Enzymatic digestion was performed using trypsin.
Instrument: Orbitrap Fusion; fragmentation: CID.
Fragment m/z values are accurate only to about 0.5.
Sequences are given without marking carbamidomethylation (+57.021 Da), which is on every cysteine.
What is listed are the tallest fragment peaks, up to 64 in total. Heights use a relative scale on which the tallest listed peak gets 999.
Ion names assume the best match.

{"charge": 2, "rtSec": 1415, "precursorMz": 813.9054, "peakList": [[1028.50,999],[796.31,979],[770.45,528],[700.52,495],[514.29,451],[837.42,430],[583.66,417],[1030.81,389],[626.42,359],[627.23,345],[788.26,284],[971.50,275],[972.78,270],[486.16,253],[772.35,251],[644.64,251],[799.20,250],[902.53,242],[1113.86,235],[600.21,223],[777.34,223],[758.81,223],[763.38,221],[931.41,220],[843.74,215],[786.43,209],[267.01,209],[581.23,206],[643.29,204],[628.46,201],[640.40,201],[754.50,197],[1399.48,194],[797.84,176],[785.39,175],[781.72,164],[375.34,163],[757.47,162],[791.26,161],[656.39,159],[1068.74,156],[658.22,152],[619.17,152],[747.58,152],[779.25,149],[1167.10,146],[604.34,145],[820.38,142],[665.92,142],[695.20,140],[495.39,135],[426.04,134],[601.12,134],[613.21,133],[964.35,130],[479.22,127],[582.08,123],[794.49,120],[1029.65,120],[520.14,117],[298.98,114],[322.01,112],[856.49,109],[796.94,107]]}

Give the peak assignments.
m/z 514.29: y4
m/z 643.29: y5
m/z 772.35: y6
m/z 971.50: y8
m/z 1028.50: y9
m/z 583.66: y10^2
m/z 700.52: y12^2
m/z 757.47: y13^2
m/z 375.34: b3
m/z 656.39: b6
m/z 581.23: b5-18
m/z 837.42: b8-18
m/z 1029.65: y9 M+1

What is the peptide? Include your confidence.
LNFSHGKAEEHMAR [99%]